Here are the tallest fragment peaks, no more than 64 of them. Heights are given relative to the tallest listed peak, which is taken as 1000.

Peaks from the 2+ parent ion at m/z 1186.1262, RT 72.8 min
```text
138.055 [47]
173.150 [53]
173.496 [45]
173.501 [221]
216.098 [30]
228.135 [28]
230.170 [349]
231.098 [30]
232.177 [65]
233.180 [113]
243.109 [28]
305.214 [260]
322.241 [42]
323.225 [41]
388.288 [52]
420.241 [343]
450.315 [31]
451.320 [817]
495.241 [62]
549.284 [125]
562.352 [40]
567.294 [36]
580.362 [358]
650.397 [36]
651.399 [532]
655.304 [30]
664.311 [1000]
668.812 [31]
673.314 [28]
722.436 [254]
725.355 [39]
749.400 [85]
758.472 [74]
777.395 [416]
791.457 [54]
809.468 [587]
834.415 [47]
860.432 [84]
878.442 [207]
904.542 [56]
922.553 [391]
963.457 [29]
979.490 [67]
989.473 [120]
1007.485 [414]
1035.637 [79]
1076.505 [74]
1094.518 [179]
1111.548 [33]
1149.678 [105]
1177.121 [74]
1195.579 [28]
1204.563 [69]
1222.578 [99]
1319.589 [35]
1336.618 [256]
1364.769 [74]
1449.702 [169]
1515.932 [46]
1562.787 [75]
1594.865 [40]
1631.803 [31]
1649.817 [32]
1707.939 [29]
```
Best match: [+304.2071]-DEDITESQNILSAAEK[+304.2071] (0.99)
PTMs: a TMTpro tag on the N-terminus and a TMTpro tag on K16
Calculated monoisotopic mass: 2370.2411 Da
Precursor mass error: -1.4 ppm
Backbone bonds with an ion: 15 of 15
Organism: Rattus norvegicus
Fragment matches: 451.320 y1, 580.362 y2, 651.399 y3, 722.436 y4, 809.468 y5, 922.553 y6, 1035.637 y7, 1149.678 y8, 1364.769 y10, 1594.865 y12, 1707.939 y13, 420.241 b1, 549.284 b2, 664.311 b3, 777.395 b4, 878.442 b5, 1007.485 b6, 1094.518 b7, 1222.578 b8, 1336.618 b9, 1449.702 b10, 1562.787 b11, 1649.817 b12, 562.352 y2-18, 791.457 y5-18, 904.542 y6-18, 860.432 b5-18, 989.473 b6-18, 1076.505 b7-18, 1204.563 b8-18, 1319.589 b9-17, 1631.803 b12-18, 749.400 a4, 979.490 a6, 1177.121 p-18(2+), 216.098 internal-SQ, 228.135 internal-NI, 231.098 internal-TE, 243.109 internal-QN, 305.214 intact tag

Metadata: In terms of species, the sample is from Rattus norvegicus. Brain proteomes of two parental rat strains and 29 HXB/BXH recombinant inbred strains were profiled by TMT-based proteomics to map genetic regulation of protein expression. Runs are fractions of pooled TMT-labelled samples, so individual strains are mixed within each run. Sample conditions: material: whole brain. Cleavage enzyme: trypsin. Fragmentation by HCD; spectra measured on Orbitrap Fusion.